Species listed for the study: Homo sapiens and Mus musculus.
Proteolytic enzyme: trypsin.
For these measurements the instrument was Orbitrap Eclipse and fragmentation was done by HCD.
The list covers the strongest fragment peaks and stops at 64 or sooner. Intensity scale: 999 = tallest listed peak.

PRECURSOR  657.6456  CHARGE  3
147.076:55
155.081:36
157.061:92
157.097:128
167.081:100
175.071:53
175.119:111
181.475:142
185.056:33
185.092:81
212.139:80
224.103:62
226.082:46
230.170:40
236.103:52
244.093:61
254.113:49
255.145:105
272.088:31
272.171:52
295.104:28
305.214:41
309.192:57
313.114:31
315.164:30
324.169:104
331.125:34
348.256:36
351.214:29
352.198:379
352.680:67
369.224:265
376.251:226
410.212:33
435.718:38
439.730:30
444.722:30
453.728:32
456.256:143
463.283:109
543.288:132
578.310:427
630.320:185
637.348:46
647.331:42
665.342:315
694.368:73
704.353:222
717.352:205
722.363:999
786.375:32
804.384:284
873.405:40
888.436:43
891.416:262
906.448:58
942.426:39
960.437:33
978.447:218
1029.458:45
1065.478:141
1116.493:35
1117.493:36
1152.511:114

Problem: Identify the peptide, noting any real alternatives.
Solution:
  (+304.21)-ASDSGPSSSSSSSSSPPR: 0.99

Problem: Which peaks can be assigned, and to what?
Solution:
722.363 b5
578.310 b3
352.198 y3-NH3
665.342 b4
804.384 y8
369.224 y3
891.416 y9
376.251 b1
704.353 b5-H2O
978.447 y10
717.352 y7
630.320 y6
456.256 y4
1065.478 y11
543.288 y5
157.097 internal PS-CO
1152.511 y12
175.119 y1
463.283 b2
255.145 y2-NH3
167.081 internal PS-H2O
157.061 internal SS-H2O
185.092 internal PS
694.368 a5
906.448 b7
147.076 internal SS-CO
175.071 internal SS
272.171 y2
637.348 a4
888.436 b7-H2O
647.331 b4-H2O
305.214 tag ion
873.405 y9-H2O
348.256 a1
155.081 internal GP
960.437 y10-H2O
786.375 y8-H2O
351.214 y3-H2O

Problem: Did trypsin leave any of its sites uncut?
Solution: The peptide contains none.